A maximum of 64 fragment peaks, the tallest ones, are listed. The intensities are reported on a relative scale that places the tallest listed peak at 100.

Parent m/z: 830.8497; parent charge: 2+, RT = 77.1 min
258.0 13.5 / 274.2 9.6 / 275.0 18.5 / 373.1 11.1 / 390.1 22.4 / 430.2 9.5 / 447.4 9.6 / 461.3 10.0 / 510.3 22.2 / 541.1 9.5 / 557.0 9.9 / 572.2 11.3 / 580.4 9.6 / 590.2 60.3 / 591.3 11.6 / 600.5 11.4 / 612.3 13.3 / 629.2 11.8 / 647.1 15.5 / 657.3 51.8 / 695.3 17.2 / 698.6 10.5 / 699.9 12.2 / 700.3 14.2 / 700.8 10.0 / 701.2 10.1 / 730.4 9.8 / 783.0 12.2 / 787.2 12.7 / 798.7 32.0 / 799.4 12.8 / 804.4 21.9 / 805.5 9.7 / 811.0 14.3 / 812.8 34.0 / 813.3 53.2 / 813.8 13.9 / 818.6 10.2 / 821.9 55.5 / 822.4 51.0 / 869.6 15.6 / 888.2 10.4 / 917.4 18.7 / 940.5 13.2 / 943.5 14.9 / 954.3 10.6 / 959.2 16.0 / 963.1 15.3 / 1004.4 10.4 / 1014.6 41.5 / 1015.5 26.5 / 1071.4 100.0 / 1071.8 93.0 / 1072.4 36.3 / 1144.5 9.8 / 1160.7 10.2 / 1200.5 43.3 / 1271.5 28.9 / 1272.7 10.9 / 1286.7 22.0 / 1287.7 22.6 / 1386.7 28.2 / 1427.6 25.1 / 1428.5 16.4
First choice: NC(cam)DAEGPLM(ox)M(ox)YISK, probability 0.99
PTMs: carbamidomethylation on C2, oxidation on M9 and oxidation on M10 | Formula: C68H109N17O25S3 | Theoretical neutral mass: 1659.6943 Da | Bond coverage: 10 of 13 | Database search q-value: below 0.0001 | Protein's organism: Prymnesium parvum | Observed mass: 1659.685 Da | Residues the ladder does not order: N1-C2, Y11-I12, S13-K14
Explained peaks:
m/z 1071.4: y9
m/z 590.2: b5
m/z 821.9: p-H2O^2+
m/z 657.3: y5
m/z 1200.5: y10
m/z 1014.6: y8
m/z 1271.5: y11
m/z 1386.7: y12
m/z 1015.5: y8 M+1
m/z 1427.6: b12
m/z 390.1: b3
m/z 510.3: y4
m/z 804.4: y6
m/z 917.4: y7
m/z 275.0: b2
m/z 1428.5: b12 M+1
m/z 647.1: b6
m/z 258.0: b2-NH3
m/z 629.2: b6-H2O
m/z 591.3: b5 M+1
m/z 572.2: b5-H2O
m/z 373.1: b3-NH3
m/z 1004.4: b9
m/z 461.3: b4
m/z 805.5: y6 M+1

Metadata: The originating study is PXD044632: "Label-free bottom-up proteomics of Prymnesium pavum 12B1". Sample from Prymnesium parvum. Recorded for this sample: strain: 12B1; material: lyophilized cell pellet; extract: tryptic peptides (urea/SDS lysate). The proteins had been digested by trypsin. Instrument and fragmentation method: Orbitrap Fusion, CID. Fragments were measured at unit resolution, so match them within 0.5 m/z.